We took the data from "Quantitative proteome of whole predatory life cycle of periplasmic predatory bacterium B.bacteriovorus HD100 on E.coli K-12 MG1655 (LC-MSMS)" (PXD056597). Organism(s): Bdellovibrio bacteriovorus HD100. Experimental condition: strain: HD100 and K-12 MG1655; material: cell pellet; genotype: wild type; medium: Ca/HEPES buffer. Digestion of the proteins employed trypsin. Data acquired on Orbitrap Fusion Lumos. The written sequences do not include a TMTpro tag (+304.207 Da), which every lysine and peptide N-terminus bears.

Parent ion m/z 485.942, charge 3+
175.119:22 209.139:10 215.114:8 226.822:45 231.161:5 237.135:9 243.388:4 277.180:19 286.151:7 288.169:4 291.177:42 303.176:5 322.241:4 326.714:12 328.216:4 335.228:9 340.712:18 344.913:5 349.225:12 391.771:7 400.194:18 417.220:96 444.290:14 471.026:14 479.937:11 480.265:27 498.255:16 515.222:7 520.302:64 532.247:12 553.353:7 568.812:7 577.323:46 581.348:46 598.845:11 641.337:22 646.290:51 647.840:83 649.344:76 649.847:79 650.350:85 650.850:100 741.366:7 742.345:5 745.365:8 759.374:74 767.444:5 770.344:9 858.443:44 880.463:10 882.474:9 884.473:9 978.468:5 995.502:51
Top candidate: RHVLNDNAGR
Conf.: 99%
Mods: only the fixed ones | Elemental formula: C54[13C]7H103N21[15N]2O18 | Calculated mass: 1454.8027 Da | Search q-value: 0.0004 | Protein: Pyruvate dehydrogenase E1 component (ace, Q6MQR6) | Location: 657-666 | Protein's organism: Bdellovibrio bacteriovorus | Observed mass: 1454.804 Da
Annotation:
175.119 22 y1
209.139 10 HV-CO internal
215.114 8 y2-NH3
226.822 45 ?
231.161 5 b1^2
237.135 9 HV internal
243.388 4 ?
277.180 19 ?
286.151 7 y3-NH3
288.169 4 ?
291.177 42 b2-NH3^2
303.176 5 y3
322.241 4 ?
326.714 12 ?
328.216 4 ?
335.228 9 ?
340.712 18 b3-NH3^2
344.913 5 ?
349.225 12 b3^2
391.771 7 ?
400.194 18 y4-NH3
417.220 96 y4
444.290 14 ?
471.026 14 ?
479.937 11 precursor-H2O^3
480.265 27 precursor-NH3^3
498.255 16 y9^2
515.222 7 y5-NH3
520.302 64 b6^2
532.247 12 y5
553.353 7 ?
568.812 7 b7-NH3^2
577.323 46 b7^2
581.348 46 b2-NH3
598.845 11 ?
641.337 22 ?
646.290 51 y6
647.840 83 ?
649.344 76 ?
649.847 79 ?
650.350 85 ?
650.850 100 ?
741.366 7 y7-H2O
742.345 5 y7-NH3
745.365 8 ?
759.374 74 y7
767.444 5 ?
770.344 9 ?
858.443 44 y8
880.463 10 ?
882.474 9 ?
884.473 9 ?
978.468 5 y9-NH3
995.502 51 y9